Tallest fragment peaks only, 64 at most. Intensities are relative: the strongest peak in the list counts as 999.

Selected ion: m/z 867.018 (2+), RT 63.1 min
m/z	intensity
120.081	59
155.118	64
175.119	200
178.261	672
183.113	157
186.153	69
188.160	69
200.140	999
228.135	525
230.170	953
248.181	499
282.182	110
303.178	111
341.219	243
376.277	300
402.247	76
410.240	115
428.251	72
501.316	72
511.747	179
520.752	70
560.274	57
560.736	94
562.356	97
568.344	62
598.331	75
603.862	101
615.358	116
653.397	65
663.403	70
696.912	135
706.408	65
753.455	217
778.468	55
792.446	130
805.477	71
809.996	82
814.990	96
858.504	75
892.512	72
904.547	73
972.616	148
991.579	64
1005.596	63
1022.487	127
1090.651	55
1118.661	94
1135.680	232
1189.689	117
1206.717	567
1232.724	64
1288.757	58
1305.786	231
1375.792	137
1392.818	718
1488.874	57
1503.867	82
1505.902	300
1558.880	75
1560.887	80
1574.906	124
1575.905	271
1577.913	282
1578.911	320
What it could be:
1. NLLSVAYK[+229.1629]NVVGAR (confidence 99%)
Calculated mass: 1732.0198 Da
Observed mass: 1732.021 Da
Peak identities: 175.119 is y1; 303.178 is y3; 402.247 is y4; 501.316 is y5; 615.358 is y6; 972.616 is y7; 1135.680 is y8; 568.344 is y8^2; 1206.717 is y9; 603.862 is y9^2; 1305.786 is y10; 653.397 is y10^2; 1392.818 is y11; 696.912 is y11^2; 1505.902 is y12; 753.455 is y12^2; 809.996 is y13^2; 228.135 is b2; 341.219 is b3; 428.251 is b4; 1232.724 is b9; 598.331 is y6-17; 1189.689 is y9-17; 1288.757 is y10-17; 1375.792 is y11-17; 1488.874 is y12-17; 410.240 is b4-18; 200.140 is a2; 858.504 is p-17^2; 706.408 is AYK[+229.1629]N internal; 230.170 is tag ion

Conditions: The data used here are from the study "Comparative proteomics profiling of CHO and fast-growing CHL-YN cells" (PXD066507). Sample organism: Cricetulus griseus. The sample: tmt channels: CHO-K1-IgG cells, CHL-YN-IgG cells, lung tissue (triplicates); fraction: 24. Enzyme: trypsin. Instrument used: Orbitrap Fusion Lumos. Fragmentation used: HCD.